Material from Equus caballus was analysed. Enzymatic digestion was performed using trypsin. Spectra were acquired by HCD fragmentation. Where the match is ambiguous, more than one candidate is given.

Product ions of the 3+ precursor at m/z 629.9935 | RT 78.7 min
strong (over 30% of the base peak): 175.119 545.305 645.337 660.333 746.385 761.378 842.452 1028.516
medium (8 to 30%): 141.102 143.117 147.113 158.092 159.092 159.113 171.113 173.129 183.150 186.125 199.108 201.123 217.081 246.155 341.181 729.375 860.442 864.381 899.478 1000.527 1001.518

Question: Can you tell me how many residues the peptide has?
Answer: Length: 18 residues.

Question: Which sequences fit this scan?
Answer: IGGVRMLDGEVTDAVEAR (prob. 0.99)

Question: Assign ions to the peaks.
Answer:
* 545.305 = y5
* 175.119 = y1
* 1028.516 = b10
* 660.333 = y6
* 761.378 = y7
* 842.452 = b8
* 246.155 = y2
* 1000.527 = a10
* 173.129 = internal VT-28
* 201.123 = internal VT
* 217.081 = internal TD
* 860.442 = y8
* 899.478 = b9
* 143.117 = a2
* 171.113 = b2
* 158.092 = y1-17

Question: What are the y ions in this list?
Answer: y1, y2, y5, y6, y7 and y8.

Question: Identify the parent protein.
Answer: Furin (FURIN, F7DHR9), residues 221 to 238.